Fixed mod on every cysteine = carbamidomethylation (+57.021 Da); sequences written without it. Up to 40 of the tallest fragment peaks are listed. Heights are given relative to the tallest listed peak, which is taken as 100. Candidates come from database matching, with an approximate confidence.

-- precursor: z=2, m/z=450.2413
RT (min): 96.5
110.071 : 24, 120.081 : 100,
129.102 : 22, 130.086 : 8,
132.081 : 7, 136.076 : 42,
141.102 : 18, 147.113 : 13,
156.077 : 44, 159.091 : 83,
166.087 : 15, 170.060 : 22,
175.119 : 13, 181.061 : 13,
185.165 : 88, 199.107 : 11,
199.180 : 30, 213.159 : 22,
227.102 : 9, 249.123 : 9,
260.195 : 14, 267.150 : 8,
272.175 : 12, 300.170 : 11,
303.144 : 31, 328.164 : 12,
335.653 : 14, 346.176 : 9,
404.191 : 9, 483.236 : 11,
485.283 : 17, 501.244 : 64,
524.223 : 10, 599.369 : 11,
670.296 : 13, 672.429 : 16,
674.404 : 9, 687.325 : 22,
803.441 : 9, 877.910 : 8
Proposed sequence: VIWPTFH, near certain
Mass error: -2.3 ppm
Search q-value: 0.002
Precursor neutral mass: 898.468 Da
Peptide ends: one end was not made by the enzyme
Interpreted peaks:
- 110.071: immonium H
- 120.081: immonium F
- 156.077: y1+
- 159.091: immonium W
- 185.165: a2+
- 199.107: int. PT
- 213.159: b2+
- 249.123: int. TF
- 272.175: int. IW-CO
- 300.170: int. IW
- 303.144: y2+
- 328.164: int. PTF-H2O
- 346.176: int. PTF
- 404.191: y3+
- 483.236: y4-H2O+
- 501.244: y4+
- 687.325: y5+

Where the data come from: The digest was prepared with trypsin. Peptide fragmentation: HCD.